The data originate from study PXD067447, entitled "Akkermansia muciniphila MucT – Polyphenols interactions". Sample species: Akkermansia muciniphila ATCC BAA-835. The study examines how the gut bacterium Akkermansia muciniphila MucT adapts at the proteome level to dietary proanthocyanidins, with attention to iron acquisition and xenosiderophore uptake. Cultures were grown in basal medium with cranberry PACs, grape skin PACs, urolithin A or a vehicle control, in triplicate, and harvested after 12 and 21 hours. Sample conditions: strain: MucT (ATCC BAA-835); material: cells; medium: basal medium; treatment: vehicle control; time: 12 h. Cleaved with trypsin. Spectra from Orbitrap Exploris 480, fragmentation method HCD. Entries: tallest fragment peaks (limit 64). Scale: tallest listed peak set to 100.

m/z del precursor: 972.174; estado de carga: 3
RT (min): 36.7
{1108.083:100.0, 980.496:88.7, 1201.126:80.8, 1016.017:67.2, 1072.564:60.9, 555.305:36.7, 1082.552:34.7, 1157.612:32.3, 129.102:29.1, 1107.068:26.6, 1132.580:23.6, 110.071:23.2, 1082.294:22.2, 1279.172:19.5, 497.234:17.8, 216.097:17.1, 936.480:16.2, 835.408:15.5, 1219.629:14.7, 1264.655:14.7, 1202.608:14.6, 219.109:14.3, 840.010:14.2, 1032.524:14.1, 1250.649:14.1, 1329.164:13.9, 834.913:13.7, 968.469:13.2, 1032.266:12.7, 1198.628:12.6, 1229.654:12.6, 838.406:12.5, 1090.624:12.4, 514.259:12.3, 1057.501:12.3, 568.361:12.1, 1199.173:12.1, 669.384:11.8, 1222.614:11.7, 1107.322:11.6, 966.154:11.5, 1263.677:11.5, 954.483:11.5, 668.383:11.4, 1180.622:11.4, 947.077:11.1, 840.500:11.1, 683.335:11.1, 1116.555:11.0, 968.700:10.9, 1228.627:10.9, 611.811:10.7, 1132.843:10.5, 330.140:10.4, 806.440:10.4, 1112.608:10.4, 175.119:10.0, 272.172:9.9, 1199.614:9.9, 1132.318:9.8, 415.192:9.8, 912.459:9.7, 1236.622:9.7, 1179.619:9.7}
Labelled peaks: 175.12 (y1+ +R), 838.41 (y8+), 1222.61 (y11+ +LRD), 611.81 (y11++), 980.50 (y19++), 1016.02 (y20++ +A), 1072.56 (y21++ +L), 1108.08 (y22++ +A), 1157.61 (y23++ +V), 1201.13 (y24++ +S), 1250.65 (y25++ +V), 1279.17 (y26++ +G), 415.19 (b5+), 514.26 (b6+ +V), 497.23 (b6-NH3+), 683.34 (b8-NH3+), 216.10 (internal-NT)
Candidates, best first:
#1 AANTGVSVALAPNGAVIADLRDSSGSPFTR (0.90)
Mods: none; Molecular formula: C124H204N38O43; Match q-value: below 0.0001; From protein: Apolipoprotein N-acyltransferase (lnt, B2UNL8); Observed mass: 2913.500 Da; Residues the ladder does not order: A1-T4, P12-D19, L20-D22, S23-T29